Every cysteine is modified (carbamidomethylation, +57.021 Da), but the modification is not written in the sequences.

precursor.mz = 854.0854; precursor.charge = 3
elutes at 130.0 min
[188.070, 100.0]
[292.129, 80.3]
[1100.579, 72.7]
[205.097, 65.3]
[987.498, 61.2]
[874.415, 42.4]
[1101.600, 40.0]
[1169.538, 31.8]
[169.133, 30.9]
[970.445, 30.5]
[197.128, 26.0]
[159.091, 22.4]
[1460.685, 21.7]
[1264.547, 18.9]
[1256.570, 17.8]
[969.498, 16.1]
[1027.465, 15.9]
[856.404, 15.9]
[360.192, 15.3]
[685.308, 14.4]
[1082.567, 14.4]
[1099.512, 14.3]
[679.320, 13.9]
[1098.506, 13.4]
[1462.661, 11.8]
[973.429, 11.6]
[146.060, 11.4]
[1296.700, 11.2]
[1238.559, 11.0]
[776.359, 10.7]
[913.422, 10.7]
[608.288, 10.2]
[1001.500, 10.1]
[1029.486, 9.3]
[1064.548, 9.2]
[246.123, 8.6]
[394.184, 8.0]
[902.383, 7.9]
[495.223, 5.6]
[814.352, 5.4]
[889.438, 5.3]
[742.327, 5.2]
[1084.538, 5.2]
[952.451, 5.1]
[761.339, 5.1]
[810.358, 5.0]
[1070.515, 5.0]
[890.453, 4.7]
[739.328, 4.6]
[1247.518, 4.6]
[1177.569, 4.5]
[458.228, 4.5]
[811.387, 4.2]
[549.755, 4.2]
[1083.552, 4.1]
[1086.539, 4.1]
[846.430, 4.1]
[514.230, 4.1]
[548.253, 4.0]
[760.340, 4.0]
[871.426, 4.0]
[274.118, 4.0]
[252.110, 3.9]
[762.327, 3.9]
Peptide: VKDDSESLLLPVYMGVEHNAASW (confidence 0.99)
Calculated mass: 2559.2315 Da
Explained intensity: 59%
Organism: Bdellovibrio bacteriovorus
Termini: one end was not made by the enzyme
Labelled peaks: imm(W) at 159.091, internal PV-28 at 169.133, internal PV at 197.128, y_1 at 205.097, internal HN at 252.110, y_2-18 at 274.118, y_2 at 292.129, internal PVY at 360.192, internal VYM at 394.184, b_4 at 458.228, y_5 at 548.253, y_6 at 685.308, b_7 at 761.339, y_7 at 814.352, a_8 at 846.430, b_8-18 at 856.404, b_8 at 874.415, y_8 at 913.422, b_9-18 at 969.498, y_9 at 970.445, b_9 at 987.498, b_10-18 at 1082.567, b_10-17 at 1083.552, b_10 at 1100.579, y_11-17 at 1247.518, y_11 at 1264.547, b_12 at 1296.700, y_13 at 1460.685

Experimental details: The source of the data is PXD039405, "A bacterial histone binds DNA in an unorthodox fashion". Sample conditions: organism: Bdellovibrio bacteriovorus; material: cells; extract: whole cell extract; method: Q Exactive, HCD, 120 min gradient. Enzymatic digestion was performed using trypsin. Precursor fragmentation: HCD.